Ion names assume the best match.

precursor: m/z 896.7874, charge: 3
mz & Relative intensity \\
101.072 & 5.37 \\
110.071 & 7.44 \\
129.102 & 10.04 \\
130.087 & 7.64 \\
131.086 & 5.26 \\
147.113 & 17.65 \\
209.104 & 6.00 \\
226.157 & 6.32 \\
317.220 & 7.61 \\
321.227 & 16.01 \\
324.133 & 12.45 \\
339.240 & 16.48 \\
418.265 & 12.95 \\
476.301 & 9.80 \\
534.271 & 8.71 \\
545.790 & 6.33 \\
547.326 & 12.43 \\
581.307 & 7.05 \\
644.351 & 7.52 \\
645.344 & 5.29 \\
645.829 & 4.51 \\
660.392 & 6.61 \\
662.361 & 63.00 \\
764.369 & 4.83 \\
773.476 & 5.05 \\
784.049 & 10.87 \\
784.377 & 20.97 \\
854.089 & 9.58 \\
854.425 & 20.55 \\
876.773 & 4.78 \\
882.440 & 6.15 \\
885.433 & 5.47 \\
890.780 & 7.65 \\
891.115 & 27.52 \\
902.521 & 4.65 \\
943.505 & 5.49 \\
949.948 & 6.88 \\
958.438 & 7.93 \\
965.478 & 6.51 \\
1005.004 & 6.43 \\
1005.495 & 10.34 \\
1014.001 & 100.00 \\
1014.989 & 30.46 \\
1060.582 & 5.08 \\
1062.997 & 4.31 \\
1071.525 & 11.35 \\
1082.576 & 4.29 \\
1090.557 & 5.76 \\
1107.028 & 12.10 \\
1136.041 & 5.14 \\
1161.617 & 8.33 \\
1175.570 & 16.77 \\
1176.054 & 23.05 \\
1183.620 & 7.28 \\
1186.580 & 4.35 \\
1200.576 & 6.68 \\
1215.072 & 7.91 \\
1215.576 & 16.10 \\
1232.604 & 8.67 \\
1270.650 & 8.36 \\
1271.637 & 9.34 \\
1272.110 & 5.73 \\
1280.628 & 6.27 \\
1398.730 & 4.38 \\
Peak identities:
Q immonium	101.072
H immonium	110.071
y(1)-H2O+	129.102
y(1)-NH3+	130.087
y(1)+	147.113
internal HA	209.104
b(2)+	226.157
y(3)+	317.220
b(3)-H2O+	321.227
internal HAD	324.133
b(3)+	339.240
y(4)+	418.265
b(4)+	476.301
internal PIHAD	534.271
b(10)++	545.790
b(5)+	547.326
b(11)++	581.307
b(6)-H2O+	644.351
b(6)-NH3+	645.344
b(12)++	645.829
y(6)+	660.392
b(6)+	662.361
y(14)++	764.369
y(7)+	773.476
y(22)+++	784.049
y(22)+++ iso1	784.377
y(24)+++	854.089
y(24)+++ iso1	854.425
precursor-H2O+++	890.780
precursor-NH3+++	891.115
b(9)+	943.505
b(18)-NH3++	949.948
b(18)++	958.438
y(18)++	965.478
y(19)-H2O++	1005.004
y(19)-NH3++	1005.495
y(19)++	1014.001
b(19)++	1014.989
b(20)-NH3++	1062.997
b(20)++	1071.525
y(10)+	1082.576
b(10)+	1090.557
y(21)++	1107.028
b(21)++	1136.041
b(11)+	1161.617
y(22)++	1175.570
y(11)+	1183.620
b(22)++	1186.580
b(23)++	1215.072
b(23)++ iso1	1215.576
y(12)+	1270.650
b(24)++	1271.637
y(24)-NH3++	1272.110
y(24)++	1280.628
y(13)+	1398.730
Best candidate: KPIHADPPSFAEQSTSAEILETGIK, carrying a sodium ion in place of a proton (+21.982 Da) at an undetermined site
Confidence: 90%
Source protein: ATP synthase subunit beta, mitochondrial (ATP2, P00830)
Protein positions: 148-172

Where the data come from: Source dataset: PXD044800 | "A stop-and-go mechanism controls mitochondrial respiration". Material from Saccharomyces cerevisiae was analysed. Conditions of this sample: material: mitochondria. The proteins were cleaved with trypsin. The mass spectrometer used for acquisition was Orbitrap Exploris 480.